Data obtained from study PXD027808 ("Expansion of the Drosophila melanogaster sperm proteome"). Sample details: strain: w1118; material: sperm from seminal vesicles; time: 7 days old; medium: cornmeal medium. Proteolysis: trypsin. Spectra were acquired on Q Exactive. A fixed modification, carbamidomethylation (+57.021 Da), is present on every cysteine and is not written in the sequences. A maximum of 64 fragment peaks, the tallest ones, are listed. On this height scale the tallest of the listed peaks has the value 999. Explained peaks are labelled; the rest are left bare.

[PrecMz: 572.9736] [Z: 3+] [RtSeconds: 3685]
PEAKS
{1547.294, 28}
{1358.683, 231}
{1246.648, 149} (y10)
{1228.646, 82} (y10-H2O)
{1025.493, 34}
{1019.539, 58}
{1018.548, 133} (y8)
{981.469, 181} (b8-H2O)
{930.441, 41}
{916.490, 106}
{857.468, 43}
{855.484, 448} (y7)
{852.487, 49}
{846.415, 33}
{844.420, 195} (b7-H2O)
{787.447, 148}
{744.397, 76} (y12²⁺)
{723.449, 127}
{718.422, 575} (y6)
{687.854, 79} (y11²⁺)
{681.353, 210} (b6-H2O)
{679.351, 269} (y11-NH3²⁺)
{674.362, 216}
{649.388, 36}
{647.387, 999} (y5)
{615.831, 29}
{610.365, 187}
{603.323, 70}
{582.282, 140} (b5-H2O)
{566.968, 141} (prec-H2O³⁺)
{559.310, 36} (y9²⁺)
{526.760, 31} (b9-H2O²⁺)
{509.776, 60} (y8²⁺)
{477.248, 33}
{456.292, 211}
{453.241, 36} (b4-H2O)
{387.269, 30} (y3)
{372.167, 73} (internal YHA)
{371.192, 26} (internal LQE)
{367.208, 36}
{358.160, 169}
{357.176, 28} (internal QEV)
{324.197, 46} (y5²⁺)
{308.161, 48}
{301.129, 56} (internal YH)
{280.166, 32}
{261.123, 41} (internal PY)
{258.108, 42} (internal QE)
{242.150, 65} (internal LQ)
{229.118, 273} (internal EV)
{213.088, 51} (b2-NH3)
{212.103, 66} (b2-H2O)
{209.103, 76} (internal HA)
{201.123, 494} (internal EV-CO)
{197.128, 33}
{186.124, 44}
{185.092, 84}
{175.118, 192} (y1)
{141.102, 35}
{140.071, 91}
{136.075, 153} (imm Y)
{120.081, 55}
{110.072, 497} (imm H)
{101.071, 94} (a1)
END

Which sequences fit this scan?
QTLQEVYHAPYLVR
Est. probability: 99%
Next best: none

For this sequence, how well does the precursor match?
Theory gives m/z 572.9738; the error is then -0.3 ppm.

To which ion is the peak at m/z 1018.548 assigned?
At m/z 1018.548 the ion is y8, which denotes the last 8 residues (YHAPYLVR), charge 1+.

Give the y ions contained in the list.
y1, y3, y5, y6, y7, y8, y9, y10, y11 and y12.